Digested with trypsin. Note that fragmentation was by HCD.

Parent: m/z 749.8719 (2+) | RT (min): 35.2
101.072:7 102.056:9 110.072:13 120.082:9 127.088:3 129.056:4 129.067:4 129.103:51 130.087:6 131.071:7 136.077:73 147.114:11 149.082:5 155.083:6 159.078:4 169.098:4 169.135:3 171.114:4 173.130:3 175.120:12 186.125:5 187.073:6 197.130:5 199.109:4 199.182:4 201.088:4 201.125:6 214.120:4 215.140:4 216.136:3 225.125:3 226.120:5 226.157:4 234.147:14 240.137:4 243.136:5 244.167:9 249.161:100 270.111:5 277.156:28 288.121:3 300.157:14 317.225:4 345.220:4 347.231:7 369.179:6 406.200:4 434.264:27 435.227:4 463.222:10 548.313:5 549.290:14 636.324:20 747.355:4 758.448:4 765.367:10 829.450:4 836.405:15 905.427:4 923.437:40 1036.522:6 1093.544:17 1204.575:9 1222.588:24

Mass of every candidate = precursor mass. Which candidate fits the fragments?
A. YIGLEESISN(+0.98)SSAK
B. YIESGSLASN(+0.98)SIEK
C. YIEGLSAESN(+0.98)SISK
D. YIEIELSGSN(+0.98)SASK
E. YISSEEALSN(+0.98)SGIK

Answer: C
b and y ions matched to peaks: 4 for A, 5 for B, 15 for C, 6 for D and 3 for E.

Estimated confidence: 98%
Peak identities: 102.056 E immonium, 129.103 y1-H2O, 130.087 y1-NH3, 136.077 Y immonium, 147.114 y1, 159.078 int. SA, 171.114 int. GL, 173.130 int. LS-CO, 187.073 int. EG, 201.088 int. AE, 201.125 int. LS, 215.140 int. IE-CO, 216.136 y2-H2O, 225.125 int. IE-H2O, 234.147 y2, 243.136 int. IE, 249.161 a2, 270.111 int. SAE-H2O, 277.156 b2, 288.121 int. SAE, 300.157 int. IEG, 347.231 y3, 406.200 b3, 434.264 y4, 435.227 a4, 463.222 b4, 549.290 y5, 636.324 y6, 747.355 y7-H2O, 765.367 y7, 836.405 y8, 905.427 y9-H2O, 923.437 y9, 1036.522 y10, 1093.544 y11, 1204.575 y12-H2O, 1222.588 y12